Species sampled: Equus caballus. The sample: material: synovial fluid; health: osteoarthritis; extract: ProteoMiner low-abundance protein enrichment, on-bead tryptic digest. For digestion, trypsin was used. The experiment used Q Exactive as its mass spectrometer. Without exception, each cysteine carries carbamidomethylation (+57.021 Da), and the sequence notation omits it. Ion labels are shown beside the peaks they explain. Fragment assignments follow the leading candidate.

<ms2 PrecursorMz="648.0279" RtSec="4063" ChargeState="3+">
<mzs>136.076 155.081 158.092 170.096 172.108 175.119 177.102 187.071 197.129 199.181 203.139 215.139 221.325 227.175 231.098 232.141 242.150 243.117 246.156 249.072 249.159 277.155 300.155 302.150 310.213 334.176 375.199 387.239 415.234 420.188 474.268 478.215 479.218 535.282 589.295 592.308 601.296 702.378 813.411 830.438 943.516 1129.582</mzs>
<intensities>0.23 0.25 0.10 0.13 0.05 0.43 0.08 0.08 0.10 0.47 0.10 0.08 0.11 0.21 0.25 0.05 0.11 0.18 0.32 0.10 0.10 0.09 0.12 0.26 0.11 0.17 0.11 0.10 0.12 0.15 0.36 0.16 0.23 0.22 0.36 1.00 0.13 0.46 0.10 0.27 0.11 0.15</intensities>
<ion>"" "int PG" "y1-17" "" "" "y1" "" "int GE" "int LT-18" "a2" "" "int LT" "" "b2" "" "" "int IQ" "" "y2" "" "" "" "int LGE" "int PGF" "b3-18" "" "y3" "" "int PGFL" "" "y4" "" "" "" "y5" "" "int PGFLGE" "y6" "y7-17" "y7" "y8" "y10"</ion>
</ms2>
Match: ILTAPGFLGEIQLDVEAR
Probability: 99%
Alternative assignments: -
Modifications: none; Theoretical neutral mass: 1941.0571 Da; Error: +2.4 ppm; Matched intensity: 58%; Bonds covered: 10 of 17; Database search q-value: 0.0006; Protein match: C4a anaphylatoxin (LOC100059239, A0A9L0R7H5); Taxon: Equus caballus; Cleavage: one end was not made by the enzyme; Residues the ladder does not order: T3-L8, G9-E10